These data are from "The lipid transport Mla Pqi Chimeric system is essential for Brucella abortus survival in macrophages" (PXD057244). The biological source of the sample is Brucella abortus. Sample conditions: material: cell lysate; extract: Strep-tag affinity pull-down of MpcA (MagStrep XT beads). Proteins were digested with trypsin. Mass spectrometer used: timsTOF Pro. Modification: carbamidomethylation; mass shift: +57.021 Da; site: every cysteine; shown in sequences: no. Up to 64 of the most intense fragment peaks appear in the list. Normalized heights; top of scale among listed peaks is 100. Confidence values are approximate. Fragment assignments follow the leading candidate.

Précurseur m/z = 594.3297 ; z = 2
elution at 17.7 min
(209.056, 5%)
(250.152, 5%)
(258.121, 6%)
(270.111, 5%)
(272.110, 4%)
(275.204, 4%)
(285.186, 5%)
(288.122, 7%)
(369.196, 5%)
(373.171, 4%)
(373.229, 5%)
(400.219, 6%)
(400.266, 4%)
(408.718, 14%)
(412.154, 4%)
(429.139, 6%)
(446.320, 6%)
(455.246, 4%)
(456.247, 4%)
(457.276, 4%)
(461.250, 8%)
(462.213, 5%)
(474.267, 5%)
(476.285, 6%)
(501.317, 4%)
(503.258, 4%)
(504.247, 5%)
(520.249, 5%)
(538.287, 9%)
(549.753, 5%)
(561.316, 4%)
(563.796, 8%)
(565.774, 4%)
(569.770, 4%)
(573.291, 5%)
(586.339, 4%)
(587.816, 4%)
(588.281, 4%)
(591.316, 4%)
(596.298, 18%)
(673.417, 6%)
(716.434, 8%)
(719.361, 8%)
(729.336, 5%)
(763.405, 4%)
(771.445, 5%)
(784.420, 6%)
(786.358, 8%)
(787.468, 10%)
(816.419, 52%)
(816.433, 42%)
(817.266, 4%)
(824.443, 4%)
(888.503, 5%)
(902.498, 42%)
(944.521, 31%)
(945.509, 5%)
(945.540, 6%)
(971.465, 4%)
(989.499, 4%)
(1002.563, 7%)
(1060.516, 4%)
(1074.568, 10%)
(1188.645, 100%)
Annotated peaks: 275.20 [y2]; 596.30 [b6-H2O]; 673.42 [y6]; 787.47 [y7]; 888.50 [y8]; 945.54 [y9]; 1074.57 [y10]
Candidate peptides:
#1 LEGTNVELGKK 0.90
PTMs: none
Chemical formula: C51H90N14O18
Calculated monoisotopic mass: 1186.6558 Da
Error: -9.2 ppm
Cleavages seen: 6 of 10
Source protein: Succinate--CoA ligase [ADP-forming] subunit beta (sucC, Q57AX2)
Taxon: Brucella abortus
Stretches of unproven order: V6-G9